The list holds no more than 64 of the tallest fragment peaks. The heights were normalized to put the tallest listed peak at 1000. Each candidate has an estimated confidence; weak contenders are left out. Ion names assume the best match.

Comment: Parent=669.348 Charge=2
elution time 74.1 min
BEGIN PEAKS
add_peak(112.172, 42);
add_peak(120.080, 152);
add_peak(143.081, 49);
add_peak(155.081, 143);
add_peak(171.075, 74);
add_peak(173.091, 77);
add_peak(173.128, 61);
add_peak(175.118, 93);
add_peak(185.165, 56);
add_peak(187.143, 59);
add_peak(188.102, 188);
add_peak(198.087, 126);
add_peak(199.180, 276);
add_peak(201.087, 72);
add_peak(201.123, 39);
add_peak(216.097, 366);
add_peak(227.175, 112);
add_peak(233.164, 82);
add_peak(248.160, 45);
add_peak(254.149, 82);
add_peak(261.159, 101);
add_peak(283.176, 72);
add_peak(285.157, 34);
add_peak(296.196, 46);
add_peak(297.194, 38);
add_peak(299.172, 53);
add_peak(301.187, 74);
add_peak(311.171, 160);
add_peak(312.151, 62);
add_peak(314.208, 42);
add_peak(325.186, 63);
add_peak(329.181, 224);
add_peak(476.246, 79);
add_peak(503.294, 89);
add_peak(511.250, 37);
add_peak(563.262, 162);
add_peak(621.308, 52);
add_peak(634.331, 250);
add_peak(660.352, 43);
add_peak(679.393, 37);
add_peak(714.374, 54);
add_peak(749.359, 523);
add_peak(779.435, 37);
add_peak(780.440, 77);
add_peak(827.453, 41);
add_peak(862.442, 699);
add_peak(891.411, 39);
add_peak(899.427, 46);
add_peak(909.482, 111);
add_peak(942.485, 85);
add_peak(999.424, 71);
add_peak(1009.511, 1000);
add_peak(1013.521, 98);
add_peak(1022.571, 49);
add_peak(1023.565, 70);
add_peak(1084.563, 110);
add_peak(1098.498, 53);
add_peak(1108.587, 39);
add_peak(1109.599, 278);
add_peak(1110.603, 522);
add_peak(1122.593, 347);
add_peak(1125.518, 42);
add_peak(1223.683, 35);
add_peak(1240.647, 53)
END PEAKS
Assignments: 248.160 [y(2) +TK], 714.374 [y(6)], 827.453 [y(7) +L], 942.485 [y(8) +D], 1013.521 [y(9) +A], 1084.563 [y(10) +A], 1240.647 [y(12) +GV], 155.081 [b(2) +PG], 254.149 [b(3) +V], 325.186 [b(4) +A], 511.250 [b(6) +AD], 660.352 [precursor-H2O^2]
Potential peptides:
- PGVAADLSHIETK (likely)
Precursor neutral mass: 1336.681 Da

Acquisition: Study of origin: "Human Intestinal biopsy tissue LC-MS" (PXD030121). Organism(s): Homo sapiens. Biopsy ground in liquid nitrogen, TCA/acetone precipitation, urea solubilisation, reduction/alkylation, trypsin digestion; EASY-nLC 1200 nanoflow LC, Orbitrap Exploris 480, label-free. Conditions of this sample: material: colon biopsy tissue; clinical group: severe ulcerative colitis; treatment: none (no infliximab history). The proteins were cleaved with trypsin. Tandem mass spectra were obtained on Orbitrap Exploris 480 by means of HCD fragmentation.